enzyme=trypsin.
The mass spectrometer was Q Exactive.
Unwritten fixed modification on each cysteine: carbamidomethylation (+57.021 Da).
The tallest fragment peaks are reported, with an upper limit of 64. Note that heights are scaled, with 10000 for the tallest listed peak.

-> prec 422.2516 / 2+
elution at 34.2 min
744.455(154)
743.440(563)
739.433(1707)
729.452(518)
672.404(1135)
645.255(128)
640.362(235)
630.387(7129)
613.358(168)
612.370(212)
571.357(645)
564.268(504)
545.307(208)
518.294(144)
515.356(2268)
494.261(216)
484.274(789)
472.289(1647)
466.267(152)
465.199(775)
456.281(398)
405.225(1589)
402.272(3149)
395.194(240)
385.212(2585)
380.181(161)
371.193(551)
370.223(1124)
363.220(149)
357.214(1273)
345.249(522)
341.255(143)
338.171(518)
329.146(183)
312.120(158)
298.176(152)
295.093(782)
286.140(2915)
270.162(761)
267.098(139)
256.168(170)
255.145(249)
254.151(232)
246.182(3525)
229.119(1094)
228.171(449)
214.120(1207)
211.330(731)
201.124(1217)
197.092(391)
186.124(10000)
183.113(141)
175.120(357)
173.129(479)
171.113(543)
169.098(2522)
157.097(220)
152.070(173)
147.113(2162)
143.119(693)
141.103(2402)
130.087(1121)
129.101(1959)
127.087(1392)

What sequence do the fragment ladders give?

Precursor m/z = 422.2516, charge = 2+, neutral mass = 842.489 Da.

y series, reading in from the C-terminus, initial value water plus a proton (19.018):
y1 147.113: +128.095 = K
y2 246.182: +99.069 = V
y3 345.249: +99.067 = V
y4 402.272: +57.023 = G
y5 515.356: +113.084 = L/I
y6 630.387: +115.031 = D
y7 729.452: +99.065 = V
Last y -> MH+ (whole peptide): 114.04 = N

Stepping through the b ions from the N-terminus, beginning from a proton (1.007):
b2 214.120: +213.113 = perhaps G + R, or N + V (order unknown)
b3 329.146: +115.026 = D

For the matched peptide, NVDIGVVK, the calculated mass is 842.486 Da. These steps cannot tell L from I.

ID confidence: 99%
Assignments: 186.124: a2 | 630.387: y6 | 246.182: y2 | 402.272: y4 | 286.140: internal DIG | 385.212: internal VDIG | 515.356: y5 | 147.113: y1 | 201.124: internal DI-CO | 214.120: b2 | 130.087: y1-NH3 | 229.119: internal DI | 345.249: y3 | 729.452: y7 | 228.171: y2-H2O | 197.092: b2-NH3 | 157.097: internal GV | 612.370: y6-H2O | 329.146: b3 | 256.168: internal GVV | 613.358: y6-NH3 | 312.120: b3-NH3
Another precursor seems to contribute: VATVSLPR (2+, m/z 421.76): 171.113: b2 | 175.120: y1 | 472.289: y4 | 571.357: y5 | 672.404: y6 | 743.440: y7